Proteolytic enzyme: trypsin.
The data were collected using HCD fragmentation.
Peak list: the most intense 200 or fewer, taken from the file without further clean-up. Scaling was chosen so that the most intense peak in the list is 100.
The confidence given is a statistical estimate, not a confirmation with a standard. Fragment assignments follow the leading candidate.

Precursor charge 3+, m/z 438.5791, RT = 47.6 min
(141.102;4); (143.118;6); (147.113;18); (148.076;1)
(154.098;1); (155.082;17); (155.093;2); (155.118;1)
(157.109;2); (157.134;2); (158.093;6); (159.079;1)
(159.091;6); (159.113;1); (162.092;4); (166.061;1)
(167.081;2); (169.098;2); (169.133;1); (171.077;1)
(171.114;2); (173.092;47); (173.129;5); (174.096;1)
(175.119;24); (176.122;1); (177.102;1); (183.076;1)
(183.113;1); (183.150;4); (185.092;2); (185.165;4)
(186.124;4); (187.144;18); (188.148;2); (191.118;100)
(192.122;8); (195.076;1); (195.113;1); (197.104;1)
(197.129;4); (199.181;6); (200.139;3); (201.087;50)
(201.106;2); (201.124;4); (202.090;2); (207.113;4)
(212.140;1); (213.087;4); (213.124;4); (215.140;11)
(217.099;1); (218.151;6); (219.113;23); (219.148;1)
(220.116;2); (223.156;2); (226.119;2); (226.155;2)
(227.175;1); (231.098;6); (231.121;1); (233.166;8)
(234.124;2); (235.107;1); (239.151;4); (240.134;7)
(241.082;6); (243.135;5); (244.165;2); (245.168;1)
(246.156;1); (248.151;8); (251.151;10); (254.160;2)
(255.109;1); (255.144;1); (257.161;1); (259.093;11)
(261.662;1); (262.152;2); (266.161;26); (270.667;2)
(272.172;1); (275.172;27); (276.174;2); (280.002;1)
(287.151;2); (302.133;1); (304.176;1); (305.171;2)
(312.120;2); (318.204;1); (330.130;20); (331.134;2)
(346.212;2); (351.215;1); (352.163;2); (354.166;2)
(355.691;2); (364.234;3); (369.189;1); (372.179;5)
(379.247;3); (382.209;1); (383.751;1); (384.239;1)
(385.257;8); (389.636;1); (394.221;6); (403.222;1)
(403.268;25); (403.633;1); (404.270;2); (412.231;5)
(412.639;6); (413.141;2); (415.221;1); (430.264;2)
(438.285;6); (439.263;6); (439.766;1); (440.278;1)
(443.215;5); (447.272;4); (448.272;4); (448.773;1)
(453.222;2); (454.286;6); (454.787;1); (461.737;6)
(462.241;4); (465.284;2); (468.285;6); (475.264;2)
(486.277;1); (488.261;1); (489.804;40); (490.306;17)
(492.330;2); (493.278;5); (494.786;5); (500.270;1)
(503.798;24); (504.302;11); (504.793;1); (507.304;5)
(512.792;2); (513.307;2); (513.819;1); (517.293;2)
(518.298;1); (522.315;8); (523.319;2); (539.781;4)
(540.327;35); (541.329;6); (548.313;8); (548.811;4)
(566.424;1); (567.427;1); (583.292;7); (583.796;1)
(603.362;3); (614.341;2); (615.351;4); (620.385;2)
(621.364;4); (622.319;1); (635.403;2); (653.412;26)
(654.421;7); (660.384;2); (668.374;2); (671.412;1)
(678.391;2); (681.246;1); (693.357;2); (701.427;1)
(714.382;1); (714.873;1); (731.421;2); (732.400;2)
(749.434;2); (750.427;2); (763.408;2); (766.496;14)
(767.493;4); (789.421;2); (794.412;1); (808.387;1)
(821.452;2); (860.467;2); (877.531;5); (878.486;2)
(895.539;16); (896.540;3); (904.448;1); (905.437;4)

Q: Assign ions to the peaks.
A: 147.113 -> y(1), 218.151 -> y(2), 275.172 -> y(3), 403.268 -> y(4), 540.327 -> y(5), 270.667 -> y(5)²⁺, 653.412 -> y(6), 766.496 -> y(7), 383.751 -> y(7)²⁺, 895.539 -> y(8), 448.272 -> y(8)²⁺, 512.792 -> y(9)²⁺, 548.313 -> y(10)²⁺, 219.113 -> b(2), 200.139 -> y(2)-H2O, 201.124 -> y(2)-NH3, 257.161 -> y(3)-H2O, 385.257 -> y(4)-H2O, 877.531 -> y(8)-H2O, 201.106 -> b(2)-H2O, 191.118 -> a(2), 262.152 -> a(3), 312.120 -> AEE-H2O internal, 330.130 -> AEE internal, 354.166 -> EEL-H2O internal, 364.234 -> LLH internal, 372.179 -> EEL internal, 379.247 -> LHK internal, 394.221 -> HKGA internal, 443.215 -> AEEL internal, 492.330 -> LLHK internal, 493.278 -> ELLH internal, 192.122 -> a(2) isotope, 220.116 -> b(2) isotope, 276.174 -> y(3) isotope, 331.134 -> AEE internal isotope, 404.270 -> y(4) isotope, 448.773 -> y(8)²⁺ isotope, 541.329 -> y(5) isotope, 548.811 -> y(10)²⁺ isotope, 654.421 -> y(6) isotope, 767.493 -> y(7) isotope, 896.540 -> y(8) isotope

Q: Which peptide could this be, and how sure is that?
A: AFAEELLHKGAK
Confidence: confident, 99%

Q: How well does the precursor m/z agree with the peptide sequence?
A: +1.2 ppm, based on a calculated m/z of 438.5786.